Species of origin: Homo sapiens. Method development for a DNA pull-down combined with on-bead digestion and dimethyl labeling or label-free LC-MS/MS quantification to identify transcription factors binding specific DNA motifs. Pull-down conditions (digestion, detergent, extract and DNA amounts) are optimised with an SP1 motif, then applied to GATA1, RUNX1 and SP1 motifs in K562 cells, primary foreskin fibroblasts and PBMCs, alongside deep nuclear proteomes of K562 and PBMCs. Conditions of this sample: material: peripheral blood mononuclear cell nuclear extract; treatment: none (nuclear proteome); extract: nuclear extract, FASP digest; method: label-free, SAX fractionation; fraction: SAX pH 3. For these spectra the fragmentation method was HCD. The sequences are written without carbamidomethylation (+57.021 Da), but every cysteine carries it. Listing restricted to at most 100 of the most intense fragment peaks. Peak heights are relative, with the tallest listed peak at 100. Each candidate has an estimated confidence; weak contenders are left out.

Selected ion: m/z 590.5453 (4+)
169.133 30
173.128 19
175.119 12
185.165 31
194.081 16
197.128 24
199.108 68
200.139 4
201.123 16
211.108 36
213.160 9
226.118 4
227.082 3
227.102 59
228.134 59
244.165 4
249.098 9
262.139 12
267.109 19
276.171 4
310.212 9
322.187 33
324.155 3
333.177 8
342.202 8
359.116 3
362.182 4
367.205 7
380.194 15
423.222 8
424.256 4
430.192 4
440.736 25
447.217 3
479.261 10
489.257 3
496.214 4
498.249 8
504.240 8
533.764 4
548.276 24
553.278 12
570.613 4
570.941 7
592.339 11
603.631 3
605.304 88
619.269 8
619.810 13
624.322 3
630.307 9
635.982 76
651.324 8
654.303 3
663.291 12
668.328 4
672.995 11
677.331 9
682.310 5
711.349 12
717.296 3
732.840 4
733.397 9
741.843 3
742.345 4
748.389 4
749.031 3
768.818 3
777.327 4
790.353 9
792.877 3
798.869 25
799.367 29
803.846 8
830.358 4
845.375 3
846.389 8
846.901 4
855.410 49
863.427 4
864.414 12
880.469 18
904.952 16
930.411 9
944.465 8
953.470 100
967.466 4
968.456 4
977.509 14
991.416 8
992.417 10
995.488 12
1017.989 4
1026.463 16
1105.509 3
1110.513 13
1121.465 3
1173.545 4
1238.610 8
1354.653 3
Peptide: VQPEPVLNEDKDDFKGPEFR (0.99)
Modifications: none
Species: Homo sapiens
Residues the ladder does not order: V1-Q2
Peak assignments:
| m/z | ion |
|---|---|
| 169.133 | int PV-CO |
| 175.119 | y1 |
| 185.165 | int VL-CO |
| 197.128 | int PV |
| 199.108 | int PE-CO |
| 200.139 | a2 |
| 211.108 | b2-NH3 |
| 213.160 | int VL |
| 226.118 | y3(2+) |
| 227.102 | int PE |
| 228.134 | b2 |
| 276.171 | int FK |
| 310.212 | int PVL |
| 322.187 | y2 |
| 324.155 | int PEP |
| 359.116 | int NED |
| 367.205 | y6(2+) |
| 423.222 | int PEPV |
| 424.256 | int PVLN |
| 440.736 | y7(2+) |
| 498.249 | y8(2+) |
| 533.764 | y18(4+) |
| 548.276 | y4 |
| 570.613 | y14(3+) |
| 603.631 | y15(3+) |
| 605.304 | y5 |
| 619.810 | y10(2+) |
| 635.982 | y16(3+) |
| 668.328 | y11-H2O(2+) |
| 677.331 | y11(2+) |
| 711.349 | y18(3+) |
| 732.840 | y12-H2O(2+) |
| 733.397 | y6 |
| 741.843 | y12(2+) |
| 742.345 | y12(2+)+i |
| 790.353 | y13-NH3(2+) |
| 798.869 | y13(2+) |
| 799.367 | y13(2+)+i |
| 846.901 | y14-NH3(2+) |
| 855.410 | y14(2+) |
| 880.469 | y7 |
| 904.952 | y15(2+) |
| 944.465 | y16-H2O(2+) |
| 953.470 | y16(2+) |
| 995.488 | y8 |
| 1017.989 | y17(2+) |
| 1110.513 | y9 |
| 1238.610 | y10 |